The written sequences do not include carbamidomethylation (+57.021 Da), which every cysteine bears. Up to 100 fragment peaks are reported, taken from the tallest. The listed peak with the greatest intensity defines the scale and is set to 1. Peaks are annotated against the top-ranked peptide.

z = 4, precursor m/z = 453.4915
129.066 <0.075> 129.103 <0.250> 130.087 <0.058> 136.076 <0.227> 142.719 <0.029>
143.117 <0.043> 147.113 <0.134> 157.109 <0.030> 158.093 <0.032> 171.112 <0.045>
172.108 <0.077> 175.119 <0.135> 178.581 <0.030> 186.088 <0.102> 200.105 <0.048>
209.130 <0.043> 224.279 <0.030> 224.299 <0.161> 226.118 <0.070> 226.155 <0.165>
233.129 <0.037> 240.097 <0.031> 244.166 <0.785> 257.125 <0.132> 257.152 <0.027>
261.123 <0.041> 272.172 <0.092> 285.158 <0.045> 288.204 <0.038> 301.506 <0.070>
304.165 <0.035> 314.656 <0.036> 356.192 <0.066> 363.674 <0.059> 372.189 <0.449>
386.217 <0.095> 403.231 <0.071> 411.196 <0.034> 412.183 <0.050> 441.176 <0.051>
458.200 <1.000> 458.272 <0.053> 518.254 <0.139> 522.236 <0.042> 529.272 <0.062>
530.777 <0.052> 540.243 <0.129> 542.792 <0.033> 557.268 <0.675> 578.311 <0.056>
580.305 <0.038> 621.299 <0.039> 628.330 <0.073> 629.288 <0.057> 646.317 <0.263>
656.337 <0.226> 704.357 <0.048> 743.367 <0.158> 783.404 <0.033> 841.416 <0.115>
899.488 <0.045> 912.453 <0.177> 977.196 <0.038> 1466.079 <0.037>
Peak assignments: int(AG) 129.066; y1-18 129.103; y1-17 130.087; int(VA-28) 143.117; y1 147.113; int(GQ-28) 158.093; int(VA) 171.112; int(GQ) 186.088; y2-18 226.155; y2 244.166; int(QQ) 257.125; int(GQV) 285.158; int(QVQ) 356.192; b4-17 441.176; b4 458.200; a5 529.272; b5-17 540.243; y10^2+ 542.792; b5 557.268; y11^2+ 578.311; b6 656.337; y7-17 783.404; y8 899.488; b9 912.453
Call: REGDVVAGQVQQGKDPK
Posterior probability: 90%
Elemental formula: C75H127N25O27 | Mass error: +2.0 ppm | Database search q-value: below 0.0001 | Neutral mass: 1809.937 Da | Order not fixed by the main ion series: R1-D4, G8-Q9, V10-D15
Looks chimeric with: YPQDVER (2+), giving y1 175.119; b2 261.123; y3 403.231; y4 518.254; y5 646.317; y6 743.367

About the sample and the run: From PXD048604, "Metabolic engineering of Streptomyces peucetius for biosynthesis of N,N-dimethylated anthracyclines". The analysed material came from Streptomyces peucetius subsp. caesius. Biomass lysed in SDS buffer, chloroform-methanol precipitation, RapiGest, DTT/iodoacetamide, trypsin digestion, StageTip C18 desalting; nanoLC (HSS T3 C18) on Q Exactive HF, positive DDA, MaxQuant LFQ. Cleaved with trypsin. The fragmentation method was HCD, and the measurements were made on Q Exactive HF.